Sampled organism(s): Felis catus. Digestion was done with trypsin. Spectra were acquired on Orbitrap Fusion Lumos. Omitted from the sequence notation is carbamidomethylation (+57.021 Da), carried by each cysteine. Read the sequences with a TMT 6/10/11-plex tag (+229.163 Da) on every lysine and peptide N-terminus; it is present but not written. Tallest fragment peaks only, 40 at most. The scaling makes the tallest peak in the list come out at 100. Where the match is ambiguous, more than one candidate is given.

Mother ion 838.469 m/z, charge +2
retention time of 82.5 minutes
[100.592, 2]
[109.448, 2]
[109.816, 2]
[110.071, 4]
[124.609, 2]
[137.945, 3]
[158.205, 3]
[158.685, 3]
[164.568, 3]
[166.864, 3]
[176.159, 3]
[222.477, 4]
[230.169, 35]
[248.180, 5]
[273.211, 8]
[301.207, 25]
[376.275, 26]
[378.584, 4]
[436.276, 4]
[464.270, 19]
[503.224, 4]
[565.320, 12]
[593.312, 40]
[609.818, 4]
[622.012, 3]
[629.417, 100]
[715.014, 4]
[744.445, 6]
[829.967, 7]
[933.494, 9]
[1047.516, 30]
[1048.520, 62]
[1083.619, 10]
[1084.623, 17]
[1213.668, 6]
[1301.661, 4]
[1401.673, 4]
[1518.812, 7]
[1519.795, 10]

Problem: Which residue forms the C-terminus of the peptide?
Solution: Lysine, i.e. K.

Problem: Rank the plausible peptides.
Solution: AYEPLEDPGVK
Conf.: 99%

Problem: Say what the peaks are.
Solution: y1 = 376.275, y4 = 629.417, y5 = 744.445, y8 = 1083.619, b1 = 301.207, b2 = 464.270, b3 = 593.312, b7 = 1047.516, a1 = 273.211, a2 = 436.276, a3 = 565.320, intact tag = 230.169

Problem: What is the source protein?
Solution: Transaldolase (TALDO1, A0ABI7W701), residues 232 to 242.

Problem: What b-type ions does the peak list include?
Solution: b1, b2, b3 and b7.